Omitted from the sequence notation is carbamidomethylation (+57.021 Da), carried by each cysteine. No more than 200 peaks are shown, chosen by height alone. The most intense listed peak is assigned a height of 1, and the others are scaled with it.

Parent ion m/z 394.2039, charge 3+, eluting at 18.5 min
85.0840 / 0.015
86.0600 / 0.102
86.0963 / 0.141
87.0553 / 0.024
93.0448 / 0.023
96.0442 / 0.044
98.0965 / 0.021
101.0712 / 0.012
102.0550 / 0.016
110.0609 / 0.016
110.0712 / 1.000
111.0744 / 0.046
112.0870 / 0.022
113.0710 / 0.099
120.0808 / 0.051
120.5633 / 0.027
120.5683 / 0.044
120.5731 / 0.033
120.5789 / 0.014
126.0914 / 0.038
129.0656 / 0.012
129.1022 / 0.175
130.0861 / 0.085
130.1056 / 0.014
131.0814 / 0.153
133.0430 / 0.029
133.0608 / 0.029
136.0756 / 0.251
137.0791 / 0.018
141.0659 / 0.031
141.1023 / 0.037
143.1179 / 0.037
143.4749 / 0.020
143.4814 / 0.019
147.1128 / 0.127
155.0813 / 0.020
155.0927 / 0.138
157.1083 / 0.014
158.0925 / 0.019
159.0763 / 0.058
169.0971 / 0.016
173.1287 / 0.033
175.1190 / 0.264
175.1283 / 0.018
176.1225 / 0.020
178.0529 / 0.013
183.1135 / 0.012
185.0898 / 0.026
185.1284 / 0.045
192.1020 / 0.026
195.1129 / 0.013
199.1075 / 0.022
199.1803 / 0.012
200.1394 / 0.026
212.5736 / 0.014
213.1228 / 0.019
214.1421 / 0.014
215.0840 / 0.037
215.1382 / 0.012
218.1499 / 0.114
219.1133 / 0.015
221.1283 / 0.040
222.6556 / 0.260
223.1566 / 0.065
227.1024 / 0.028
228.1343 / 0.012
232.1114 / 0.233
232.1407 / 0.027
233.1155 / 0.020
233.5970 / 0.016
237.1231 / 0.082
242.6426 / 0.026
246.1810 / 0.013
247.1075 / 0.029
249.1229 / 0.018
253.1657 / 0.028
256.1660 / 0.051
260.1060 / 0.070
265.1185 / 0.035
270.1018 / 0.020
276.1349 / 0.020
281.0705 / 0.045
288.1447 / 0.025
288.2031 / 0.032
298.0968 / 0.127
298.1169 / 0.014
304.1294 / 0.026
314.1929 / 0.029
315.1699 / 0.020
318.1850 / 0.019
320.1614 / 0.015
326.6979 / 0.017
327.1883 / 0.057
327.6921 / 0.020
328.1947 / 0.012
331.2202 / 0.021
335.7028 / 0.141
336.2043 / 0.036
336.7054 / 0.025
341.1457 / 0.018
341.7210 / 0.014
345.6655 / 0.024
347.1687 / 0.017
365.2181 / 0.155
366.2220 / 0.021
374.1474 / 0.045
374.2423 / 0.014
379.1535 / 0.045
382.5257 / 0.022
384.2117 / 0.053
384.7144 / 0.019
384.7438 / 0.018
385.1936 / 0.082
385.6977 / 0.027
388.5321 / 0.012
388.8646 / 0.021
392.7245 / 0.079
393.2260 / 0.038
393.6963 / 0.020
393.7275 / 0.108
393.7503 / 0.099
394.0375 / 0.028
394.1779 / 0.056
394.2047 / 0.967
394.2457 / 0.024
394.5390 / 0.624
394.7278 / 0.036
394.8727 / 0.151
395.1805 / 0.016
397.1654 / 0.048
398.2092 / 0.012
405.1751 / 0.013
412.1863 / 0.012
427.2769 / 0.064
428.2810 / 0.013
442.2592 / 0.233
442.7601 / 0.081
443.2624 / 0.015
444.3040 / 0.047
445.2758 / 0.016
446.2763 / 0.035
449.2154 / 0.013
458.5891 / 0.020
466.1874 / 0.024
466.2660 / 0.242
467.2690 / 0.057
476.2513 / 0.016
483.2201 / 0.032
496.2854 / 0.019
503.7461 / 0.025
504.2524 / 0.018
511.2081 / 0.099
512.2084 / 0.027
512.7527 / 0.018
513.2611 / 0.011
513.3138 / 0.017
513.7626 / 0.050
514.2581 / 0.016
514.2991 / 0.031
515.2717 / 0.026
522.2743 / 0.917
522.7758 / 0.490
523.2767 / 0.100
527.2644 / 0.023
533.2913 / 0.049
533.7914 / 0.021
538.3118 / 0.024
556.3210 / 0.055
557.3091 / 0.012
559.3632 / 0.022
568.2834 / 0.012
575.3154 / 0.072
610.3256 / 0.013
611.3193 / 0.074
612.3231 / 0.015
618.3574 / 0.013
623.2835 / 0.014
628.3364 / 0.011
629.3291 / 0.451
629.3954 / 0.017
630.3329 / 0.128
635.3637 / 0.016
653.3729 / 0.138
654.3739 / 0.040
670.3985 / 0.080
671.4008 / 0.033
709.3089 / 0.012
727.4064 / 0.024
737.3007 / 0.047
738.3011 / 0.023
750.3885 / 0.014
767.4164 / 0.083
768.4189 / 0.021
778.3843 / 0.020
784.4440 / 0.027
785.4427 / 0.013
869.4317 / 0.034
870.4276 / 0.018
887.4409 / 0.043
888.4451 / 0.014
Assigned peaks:
| m/z | ion |
|---|---|
| 175.12 | y1 +R |
| 331.22 | y2 +R |
| 444.30 | y3 +I |
| 222.66 | y3^2 |
| 670.40 | y5 +PE |
| 335.70 | y5^2 |
| 784.44 | y6 +N |
| 442.26 | y7^2 +V |
| 522.27 | y8^2 +C |
| 298.10 | b2 +HC |
| 397.17 | b3 +V |
| 511.21 | b4 +N |
| 737.30 | b6 +PE |
| 503.75 | b8^2 +IR |
| 157.11 | y1-H2O |
| 158.09 | y1-NH3 |
| 314.19 | y2-NH3 |
| 427.28 | y3-NH3 |
| 214.14 | y3-NH3^2 |
| 556.32 | y4-NH3 |
| 653.37 | y5-NH3 |
| 326.70 | y5-H2O^2 |
| 327.19 | y5-NH3^2 |
| 767.42 | y6-NH3 |
| 384.21 | y6-NH3^2 |
| 513.76 | y8-NH3^2 |
| 379.15 | b3-H2O |
| 270.10 | a2 |
| 709.31 | a6 |
| 388.53 | p-NH3^3 |
| 394.20 | p^3 |
| 199.11 | int PE-CO |
| 227.10 | int PE |
| 232.11 | int CV-CO |
| 260.11 | int CV |
| 341.15 | int NPE |
| 374.15 | int CVN |
| 496.29 | int PEIR |
| 86.10 | imm L/I |
| 87.06 | imm N |
| 102.06 | imm E |
| 110.07 | imm H |
| 112.09 | imm R-NH3 |
| 133.04 | imm C(cam) |
| 111.07 | imm H M+1 |
| 176.12 | y1 M+1 |
| 223.16 | y3^2 M+1 |
| 233.12 | int CV-CO M+1 |
| 327.69 | y5-NH3^2 M+1 |
| 328.19 | y5-NH3^2 M+2 |
| 336.20 | y5^2 M+1 |
| 336.71 | y5^2 M+2 |
| 384.71 | y6-NH3^2 M+1 |
| 394.54 | p^3 M+1 |
| 394.87 | p^3 M+2 |
| 428.28 | y3-NH3 M+1 |
| 442.76 | y7^2 M+1 |
| 443.26 | y7^2 M+2 |
| 504.25 | b8^2 M+1 |
| 512.21 | b4 M+1 |
| 522.78 | y8^2 M+1 |
| 523.28 | y8^2 M+2 |
| 654.37 | y5-NH3 M+1 |
| 671.40 | y5 M+1 |
| 738.30 | b6 M+1 |
| 768.42 | y6-NH3 M+1 |
| 785.44 | y6 M+1 |
Top hit: HCVNPEIRR [99%]
Calculated monoisotopic mass: 1179.5931 Da | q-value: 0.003 | Protein match: Chromosome condensation protein dpy-27 (dpy-27, P48996) | Observed mass: 1179.590 Da | Cleavage: one end was not made by the enzyme | Residues the ladder does not order: P5-E6

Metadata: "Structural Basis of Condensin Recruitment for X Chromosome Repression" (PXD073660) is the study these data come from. The sample was prepared from Caenorhabditis elegans. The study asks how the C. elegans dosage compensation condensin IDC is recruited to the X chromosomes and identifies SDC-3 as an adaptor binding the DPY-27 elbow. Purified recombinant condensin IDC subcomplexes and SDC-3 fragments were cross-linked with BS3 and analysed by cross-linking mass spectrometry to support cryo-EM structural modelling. Conditions of this sample: treatment: BS3 cross-linking; dose: 0.5 mM BS3; extract: in-gel trypsin digest of cross-linked bands. Protein cleavage by trypsin. MS used: Orbitrap Ascend.